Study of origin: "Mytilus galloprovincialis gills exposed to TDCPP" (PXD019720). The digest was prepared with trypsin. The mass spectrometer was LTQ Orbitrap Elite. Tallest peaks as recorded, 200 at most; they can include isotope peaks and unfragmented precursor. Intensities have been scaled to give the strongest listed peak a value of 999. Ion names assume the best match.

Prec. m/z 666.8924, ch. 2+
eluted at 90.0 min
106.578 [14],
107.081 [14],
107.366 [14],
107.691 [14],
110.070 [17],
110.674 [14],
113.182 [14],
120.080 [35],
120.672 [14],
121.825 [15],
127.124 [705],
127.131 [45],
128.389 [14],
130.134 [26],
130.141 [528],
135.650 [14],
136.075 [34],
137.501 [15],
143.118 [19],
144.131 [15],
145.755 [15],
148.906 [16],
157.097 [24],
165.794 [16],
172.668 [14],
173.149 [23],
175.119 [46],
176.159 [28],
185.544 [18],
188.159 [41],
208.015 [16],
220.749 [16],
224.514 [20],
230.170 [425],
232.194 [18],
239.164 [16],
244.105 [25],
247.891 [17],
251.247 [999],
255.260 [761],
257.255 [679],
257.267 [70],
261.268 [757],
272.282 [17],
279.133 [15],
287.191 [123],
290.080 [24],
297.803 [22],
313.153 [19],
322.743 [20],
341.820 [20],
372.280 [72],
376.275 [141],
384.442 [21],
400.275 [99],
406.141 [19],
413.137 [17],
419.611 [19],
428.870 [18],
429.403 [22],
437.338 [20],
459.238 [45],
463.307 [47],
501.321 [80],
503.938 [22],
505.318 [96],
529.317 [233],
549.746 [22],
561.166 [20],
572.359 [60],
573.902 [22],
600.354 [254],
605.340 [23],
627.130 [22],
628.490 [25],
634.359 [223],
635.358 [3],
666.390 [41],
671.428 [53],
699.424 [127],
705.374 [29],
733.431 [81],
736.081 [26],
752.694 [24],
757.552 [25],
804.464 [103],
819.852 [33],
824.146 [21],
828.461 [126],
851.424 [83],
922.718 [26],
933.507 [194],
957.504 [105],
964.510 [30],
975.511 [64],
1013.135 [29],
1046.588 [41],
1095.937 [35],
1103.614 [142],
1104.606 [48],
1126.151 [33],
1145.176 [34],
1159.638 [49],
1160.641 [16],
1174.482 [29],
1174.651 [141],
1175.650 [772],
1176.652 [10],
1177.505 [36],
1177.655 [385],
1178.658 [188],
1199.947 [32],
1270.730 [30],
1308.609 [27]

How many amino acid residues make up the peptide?
The peptide is 8 residues long.

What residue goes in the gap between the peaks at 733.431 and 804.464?
Peak-to-peak difference 71.033; matches alanine (A), residue mass 71.037.

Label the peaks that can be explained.
reporter ion at 127.124, reporter ion at 127.131, reporter ion at 130.134, reporter ion at 130.141, intact tag at 230.170, b1 at 287.191, a2 at 372.280, y1 at 376.275, b2 at 400.275, a3 at 501.321, y2 at 505.318, b3 at 529.317, a4 at 572.359, b4 at 600.354, y3 at 634.359, y3 M+1 at 635.358, a5 at 671.428, b5 at 699.424, y4 at 733.431, y5 at 804.464, b6 at 828.461, y6 at 933.507, b7 at 957.504, y7 at 1046.588

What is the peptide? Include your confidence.
[+229.1629]-GIEAVEEK[+229.1629] [very high, 99%]

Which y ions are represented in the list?
y1, y2, y3, y4, y5, y6 and y7.

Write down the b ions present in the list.
b1, b2, b3, b4, b5, b6 and b7.

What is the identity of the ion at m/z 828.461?
The signal at m/z 828.461 is annotated b6: the first 6 residues (GIEAVE), charge 1+.